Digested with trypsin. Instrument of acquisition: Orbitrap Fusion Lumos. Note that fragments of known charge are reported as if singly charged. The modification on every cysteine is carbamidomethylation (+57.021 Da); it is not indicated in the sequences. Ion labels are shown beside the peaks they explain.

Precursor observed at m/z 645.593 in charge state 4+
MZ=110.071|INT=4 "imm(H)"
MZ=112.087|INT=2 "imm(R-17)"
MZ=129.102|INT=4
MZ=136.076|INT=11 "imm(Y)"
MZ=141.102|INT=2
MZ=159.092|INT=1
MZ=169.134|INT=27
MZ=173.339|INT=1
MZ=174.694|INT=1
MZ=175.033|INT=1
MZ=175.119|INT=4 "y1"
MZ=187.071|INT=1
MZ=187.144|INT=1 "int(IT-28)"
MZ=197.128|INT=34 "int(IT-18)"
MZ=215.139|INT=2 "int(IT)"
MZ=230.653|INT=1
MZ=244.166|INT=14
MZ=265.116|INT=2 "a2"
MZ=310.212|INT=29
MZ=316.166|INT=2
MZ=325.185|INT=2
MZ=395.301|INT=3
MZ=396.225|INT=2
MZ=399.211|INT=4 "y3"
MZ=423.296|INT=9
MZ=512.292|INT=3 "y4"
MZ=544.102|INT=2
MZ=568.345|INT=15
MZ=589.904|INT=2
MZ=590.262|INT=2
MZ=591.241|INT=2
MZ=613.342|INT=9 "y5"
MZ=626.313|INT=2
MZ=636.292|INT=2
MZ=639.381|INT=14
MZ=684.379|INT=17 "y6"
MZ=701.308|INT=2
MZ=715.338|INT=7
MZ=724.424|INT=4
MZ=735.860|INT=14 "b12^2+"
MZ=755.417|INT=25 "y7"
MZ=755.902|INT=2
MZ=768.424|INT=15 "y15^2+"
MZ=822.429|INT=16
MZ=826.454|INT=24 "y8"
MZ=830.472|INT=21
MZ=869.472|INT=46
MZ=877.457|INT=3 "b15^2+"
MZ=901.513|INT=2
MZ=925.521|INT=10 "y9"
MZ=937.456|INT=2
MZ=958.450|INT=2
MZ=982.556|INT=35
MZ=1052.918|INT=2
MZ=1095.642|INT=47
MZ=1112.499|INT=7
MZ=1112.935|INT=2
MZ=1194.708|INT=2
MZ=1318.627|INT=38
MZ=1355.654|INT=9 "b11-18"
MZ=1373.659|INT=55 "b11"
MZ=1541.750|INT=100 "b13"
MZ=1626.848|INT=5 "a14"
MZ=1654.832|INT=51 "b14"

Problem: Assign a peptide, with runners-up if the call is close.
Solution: YELHHHVQITDPAIVAAATLSHR, probability 99%

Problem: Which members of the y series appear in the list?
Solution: y1, y3, y4, y5, y6, y7, y8, y9 and y15.

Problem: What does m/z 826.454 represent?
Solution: The peak at m/z 826.454 is the ion y8, which here means the last 8 residues (AAATLSHR), charge 1+.